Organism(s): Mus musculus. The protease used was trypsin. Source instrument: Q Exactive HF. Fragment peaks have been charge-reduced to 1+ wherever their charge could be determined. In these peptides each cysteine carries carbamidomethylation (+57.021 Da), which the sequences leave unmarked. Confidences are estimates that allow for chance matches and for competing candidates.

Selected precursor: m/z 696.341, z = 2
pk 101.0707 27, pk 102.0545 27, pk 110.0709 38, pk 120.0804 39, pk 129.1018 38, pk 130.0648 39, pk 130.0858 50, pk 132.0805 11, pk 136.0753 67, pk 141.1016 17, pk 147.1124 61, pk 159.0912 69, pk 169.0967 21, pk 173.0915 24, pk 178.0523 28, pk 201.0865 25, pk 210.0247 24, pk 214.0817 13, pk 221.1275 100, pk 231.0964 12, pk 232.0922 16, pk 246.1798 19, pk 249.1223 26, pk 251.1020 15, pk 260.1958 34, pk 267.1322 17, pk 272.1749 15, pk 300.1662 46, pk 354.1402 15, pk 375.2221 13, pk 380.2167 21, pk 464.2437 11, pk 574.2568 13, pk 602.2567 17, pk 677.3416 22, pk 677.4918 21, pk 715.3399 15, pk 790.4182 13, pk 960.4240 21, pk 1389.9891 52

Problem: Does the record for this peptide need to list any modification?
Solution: No modifications to list.

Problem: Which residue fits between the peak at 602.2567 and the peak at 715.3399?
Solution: For a gap of 113.0832, the match is leucine or isoleucine (L/I), with residue mass 113.0841.

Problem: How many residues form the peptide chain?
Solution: Peptide length = 11 residues.

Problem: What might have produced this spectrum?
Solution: TFTDHIMNWVK (prob. 0.99)

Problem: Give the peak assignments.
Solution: 221.1275 -> a2, 159.0912 -> imm W, 147.1124 -> y1, 130.0858 -> y1-NH3, 120.0804 -> imm F, 129.1018 -> y1-H2O, 110.0709 -> imm H, 249.1223 -> b2, 677.3416 -> y5, 960.4240 -> b8, 246.1798 -> y2, 602.2567 -> b5, 715.3399 -> b6, 354.1402 -> internal-TDH, 574.2568 -> a5, 790.4182 -> y6, 464.2437 -> y7++

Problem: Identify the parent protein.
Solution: Immunoglobulin heavy variable V1-11 (Ighv1-11, A0A0A6YWI9), residues 47 to 57.